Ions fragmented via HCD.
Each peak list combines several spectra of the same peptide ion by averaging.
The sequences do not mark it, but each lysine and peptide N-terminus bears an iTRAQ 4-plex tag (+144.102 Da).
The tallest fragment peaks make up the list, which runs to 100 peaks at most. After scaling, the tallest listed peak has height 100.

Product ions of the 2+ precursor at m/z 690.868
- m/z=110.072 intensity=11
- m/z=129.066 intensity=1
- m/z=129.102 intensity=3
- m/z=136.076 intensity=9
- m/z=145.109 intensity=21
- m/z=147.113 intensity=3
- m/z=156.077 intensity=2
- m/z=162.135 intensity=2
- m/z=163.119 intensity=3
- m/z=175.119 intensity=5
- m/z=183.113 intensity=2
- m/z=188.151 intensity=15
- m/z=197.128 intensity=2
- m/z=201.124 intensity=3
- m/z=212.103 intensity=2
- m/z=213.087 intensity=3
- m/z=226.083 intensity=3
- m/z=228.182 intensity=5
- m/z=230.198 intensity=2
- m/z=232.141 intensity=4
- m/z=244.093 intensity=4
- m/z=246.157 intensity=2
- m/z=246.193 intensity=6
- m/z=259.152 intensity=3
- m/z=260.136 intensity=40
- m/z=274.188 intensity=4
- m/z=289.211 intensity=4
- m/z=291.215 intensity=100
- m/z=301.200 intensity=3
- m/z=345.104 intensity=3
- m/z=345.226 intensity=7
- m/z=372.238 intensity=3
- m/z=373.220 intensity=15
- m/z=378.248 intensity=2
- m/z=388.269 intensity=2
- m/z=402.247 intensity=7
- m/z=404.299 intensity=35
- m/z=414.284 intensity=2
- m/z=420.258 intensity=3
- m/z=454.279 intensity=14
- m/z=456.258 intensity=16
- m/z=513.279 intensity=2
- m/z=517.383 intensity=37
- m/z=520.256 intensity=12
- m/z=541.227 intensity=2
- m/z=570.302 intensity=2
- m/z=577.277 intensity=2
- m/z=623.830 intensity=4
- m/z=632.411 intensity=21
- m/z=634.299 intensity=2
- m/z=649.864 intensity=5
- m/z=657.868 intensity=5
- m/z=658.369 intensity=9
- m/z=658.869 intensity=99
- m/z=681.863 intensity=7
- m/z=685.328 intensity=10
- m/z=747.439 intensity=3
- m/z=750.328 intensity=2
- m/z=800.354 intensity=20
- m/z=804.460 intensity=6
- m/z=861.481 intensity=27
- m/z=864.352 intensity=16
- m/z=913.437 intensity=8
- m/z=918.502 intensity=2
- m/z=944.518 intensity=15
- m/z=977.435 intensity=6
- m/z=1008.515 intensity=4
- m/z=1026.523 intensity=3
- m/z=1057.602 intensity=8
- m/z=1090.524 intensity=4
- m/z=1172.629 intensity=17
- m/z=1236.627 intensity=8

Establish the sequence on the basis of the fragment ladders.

Precursor neutral mass is 1379.721 Da (m/z 690.868, charge state 2+).

y series, reading in from the C-terminus, initial value water plus a proton (19.018):
y1 291.215: +272.197 = K(+144.10)
y2 404.299: +113.084 = L/I
y3 517.383: +113.084 = L/I
y4 632.411: +115.028 = D
y5 747.439: +115.028 = D
y6 804.460: +57.021 = G
y7 861.481: +57.021 = G
y8 1008.515: +147.034 = M(+15.99)
MH+ exceeds the last y ion by 372.21, corresponding to maybe D + L/I, or E + V, or M + P, after taking off the terminal +144.10; order not shown

b series, reading in from the N-terminus, initial value a proton (1.007):
b1 260.136: +259.129 = D with the terminal +144.10
b2 373.220: +113.084 = L/I
b3 520.256: +147.036 = M(+15.99)
b4 577.277: +57.021 = G
b5 634.299: +57.022 = G
b7 864.352: +230.053 = a mass that would fit D + D
b8 977.435: +113.083 = L/I
b9 1090.524: +113.089 = L/I
Difference between MH+ less water and the last b ion: 272.19 = K(+144.10)

Match: DLM(+15.99)GGDDLIK, calculated mass 1379.721 Da. The mass differences alone cannot distinguish L from I.

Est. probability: 0.99
Interpreted peaks:
291.215,y1
658.869,prec-CH4SO++
260.136,b1
517.383,y3
404.299,y2
861.481,y7
145.109,intact tag
632.411,y4
800.354,b7-CH4SO
864.352,b7
456.258,b3-CH4SO
944.518,y8-CH4SO
373.220,b2
520.256,b3
685.328,b6-CH4SO
1057.602,y9-CH4SO
913.437,b8-CH4SO
345.226,a2
681.863,prec-H2O++
977.435,b8
804.460,y6
274.188,y1-NH3
232.141,a1
1090.524,b9
1008.515,y8
1026.523,b9-CH4SO
747.439,y5
345.104,GGDD internal
513.279,b4-CH4SO
577.277,b4
570.302,b5-CH4SO
634.299,b5